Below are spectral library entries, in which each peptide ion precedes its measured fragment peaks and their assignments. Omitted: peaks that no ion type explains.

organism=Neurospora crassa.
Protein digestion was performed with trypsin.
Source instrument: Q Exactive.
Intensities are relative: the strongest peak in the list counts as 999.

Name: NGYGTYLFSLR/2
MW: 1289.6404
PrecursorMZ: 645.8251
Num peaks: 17
120.081 446 imm(F)
136.076 999 imm(Y)
144.077 139 a2
158.092 72 y1-NH3
172.072 346 b2
173.128 88 int. SL-CO
175.119 332 y1
201.123 130 int. SL
318.107 82 b3-NH3
335.135 171 b3
375.235 129 y3
522.304 252 y4
635.387 243 y5
798.450 217 y6
899.499 111 y7
938.507 63 y8-H2O
956.519 468 y8
How sure: firm, 99%